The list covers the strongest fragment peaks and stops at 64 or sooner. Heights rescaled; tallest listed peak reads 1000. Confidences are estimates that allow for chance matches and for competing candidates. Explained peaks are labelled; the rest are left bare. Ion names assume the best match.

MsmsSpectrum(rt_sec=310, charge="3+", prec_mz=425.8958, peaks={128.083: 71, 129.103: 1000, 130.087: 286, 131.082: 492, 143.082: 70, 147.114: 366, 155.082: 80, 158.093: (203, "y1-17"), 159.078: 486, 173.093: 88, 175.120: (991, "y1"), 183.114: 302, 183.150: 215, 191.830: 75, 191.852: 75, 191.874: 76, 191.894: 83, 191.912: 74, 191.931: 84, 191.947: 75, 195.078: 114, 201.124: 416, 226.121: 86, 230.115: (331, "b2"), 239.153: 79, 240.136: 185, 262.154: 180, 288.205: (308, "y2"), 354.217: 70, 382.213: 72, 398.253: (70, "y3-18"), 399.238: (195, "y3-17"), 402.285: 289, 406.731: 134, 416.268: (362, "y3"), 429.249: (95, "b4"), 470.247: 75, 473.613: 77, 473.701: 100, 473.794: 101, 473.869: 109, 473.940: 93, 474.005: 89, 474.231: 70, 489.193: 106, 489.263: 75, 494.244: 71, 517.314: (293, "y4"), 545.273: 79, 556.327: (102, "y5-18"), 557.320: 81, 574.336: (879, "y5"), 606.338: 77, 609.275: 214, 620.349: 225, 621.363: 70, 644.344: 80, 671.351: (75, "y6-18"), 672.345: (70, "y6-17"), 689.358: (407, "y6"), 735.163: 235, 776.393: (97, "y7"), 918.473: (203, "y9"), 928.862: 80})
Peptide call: TQKAASN[+0.9840]GTQIR (confidence 99%)
PTMs: deamidation on N7
Chemical formula: C51H90N18O20
Precursor mass error: +6.0 ppm
Explained intensity: 38%
Bonds covered: 10 of 11
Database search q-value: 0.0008
Protein's organism: Homo sapiens
Measured neutral mass: 1274.666 Da

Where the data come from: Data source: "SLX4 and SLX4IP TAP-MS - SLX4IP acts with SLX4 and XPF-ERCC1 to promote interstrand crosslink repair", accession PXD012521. Source organism: Homo sapiens. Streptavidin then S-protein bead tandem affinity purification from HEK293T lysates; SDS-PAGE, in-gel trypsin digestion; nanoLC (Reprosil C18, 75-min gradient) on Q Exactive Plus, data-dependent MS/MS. Experimental condition: strain: HEK293T; material: cells; treatment: untreated; extract: tandem affinity purification (streptavidin and S-protein beads). Proteolytic enzyme: trypsin. Fragmentation used: HCD.